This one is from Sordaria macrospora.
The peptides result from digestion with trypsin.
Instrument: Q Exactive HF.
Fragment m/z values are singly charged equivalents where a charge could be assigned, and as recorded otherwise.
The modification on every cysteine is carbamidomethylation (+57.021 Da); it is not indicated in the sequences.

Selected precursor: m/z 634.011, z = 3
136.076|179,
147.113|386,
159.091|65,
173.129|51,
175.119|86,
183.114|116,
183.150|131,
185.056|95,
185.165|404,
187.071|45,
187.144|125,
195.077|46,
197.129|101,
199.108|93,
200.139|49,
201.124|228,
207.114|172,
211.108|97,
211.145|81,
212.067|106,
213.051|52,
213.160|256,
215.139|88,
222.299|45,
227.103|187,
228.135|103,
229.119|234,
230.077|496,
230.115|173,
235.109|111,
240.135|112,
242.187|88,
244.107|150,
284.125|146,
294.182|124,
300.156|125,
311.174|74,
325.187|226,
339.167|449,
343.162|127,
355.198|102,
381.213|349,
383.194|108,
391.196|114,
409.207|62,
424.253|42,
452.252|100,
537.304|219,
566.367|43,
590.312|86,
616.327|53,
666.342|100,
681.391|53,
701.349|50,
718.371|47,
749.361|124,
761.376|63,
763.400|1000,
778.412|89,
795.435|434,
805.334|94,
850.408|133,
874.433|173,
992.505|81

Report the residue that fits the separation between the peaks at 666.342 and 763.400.
A difference of 97.058 is observed; it matches proline (P), residue mass 97.053.

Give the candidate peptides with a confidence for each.
  DNLKPINITQPEGVSFK - confident

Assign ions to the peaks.
y(1) at 147.113, b(2)-18 at 212.067, b(2)-17 at 213.051, b(2) at 230.077, PEG internal at 284.125, y(2) at 294.182, PIN internal at 325.187, b(3) at 343.162, y(3) at 381.213, PEGV internal at 383.194, GVSF internal at 391.196, y(5) at 537.304, y(6) at 666.342, b(6) at 681.391, y(7) at 763.400, b(7)-17 at 778.412, b(7) at 795.435, y(8)-17 at 874.433, y(9) at 992.505

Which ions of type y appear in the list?
y1, y2, y3, y5, y6, y7 and y9.

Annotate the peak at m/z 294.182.
m/z 294.182 is assigned as y(2), that is, the last 2 residues (FK), charge 1+.

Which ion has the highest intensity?
The ion y(7) accounts for m/z 763.400: the last 7 residues (PEGVSFK), charge 1+.